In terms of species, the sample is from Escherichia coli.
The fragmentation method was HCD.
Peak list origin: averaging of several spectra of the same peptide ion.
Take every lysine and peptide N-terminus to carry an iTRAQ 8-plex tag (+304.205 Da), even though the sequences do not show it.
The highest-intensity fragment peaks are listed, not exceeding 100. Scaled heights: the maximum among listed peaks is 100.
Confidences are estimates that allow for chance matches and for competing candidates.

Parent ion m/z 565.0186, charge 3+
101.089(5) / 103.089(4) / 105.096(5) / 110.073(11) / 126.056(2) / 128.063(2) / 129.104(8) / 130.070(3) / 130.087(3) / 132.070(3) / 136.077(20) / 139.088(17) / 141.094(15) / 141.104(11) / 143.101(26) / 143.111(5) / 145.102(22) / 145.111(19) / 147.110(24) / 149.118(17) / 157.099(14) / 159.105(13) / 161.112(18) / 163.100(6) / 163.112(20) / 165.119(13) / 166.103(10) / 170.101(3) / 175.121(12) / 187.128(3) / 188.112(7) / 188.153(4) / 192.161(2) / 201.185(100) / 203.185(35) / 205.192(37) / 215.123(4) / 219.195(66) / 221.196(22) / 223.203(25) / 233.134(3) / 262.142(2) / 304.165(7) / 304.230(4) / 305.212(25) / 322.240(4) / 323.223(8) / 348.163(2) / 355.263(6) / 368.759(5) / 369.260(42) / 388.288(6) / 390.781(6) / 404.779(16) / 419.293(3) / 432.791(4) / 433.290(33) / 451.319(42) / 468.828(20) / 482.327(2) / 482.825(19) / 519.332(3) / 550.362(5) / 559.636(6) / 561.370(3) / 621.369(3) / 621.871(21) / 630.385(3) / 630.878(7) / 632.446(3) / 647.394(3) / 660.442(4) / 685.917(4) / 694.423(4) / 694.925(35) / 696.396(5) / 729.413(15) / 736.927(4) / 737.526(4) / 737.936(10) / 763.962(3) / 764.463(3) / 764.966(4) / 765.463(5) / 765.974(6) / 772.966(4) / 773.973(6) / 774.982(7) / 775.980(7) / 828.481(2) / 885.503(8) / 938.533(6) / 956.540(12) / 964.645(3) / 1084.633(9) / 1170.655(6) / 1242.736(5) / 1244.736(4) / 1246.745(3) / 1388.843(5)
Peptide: KAGVYDK (prob. 98%)
Mods: only the fixed ones
Theoretical neutral mass: 1692.0338 Da
Bonds covered: 5 of 6
From protein: Malate dehydrogenase (mdh, P61889)
Position in protein: 134-140
Organism: Escherichia coli
Ions assigned: 136.08 [Imm-Y], 305.21 [whole tag], 369.26 [b1++], 404.78 [b2++], 433.29 [b3++], 451.32 [y1], 482.83 [b4++], 621.87 [b6++], 729.41 [y3], 737.53 [b1], 828.48 [y4], 885.50 [y5], 938.53 [y6-H2O], 956.54 [y6], 964.65 [b4], 1242.74 [b6]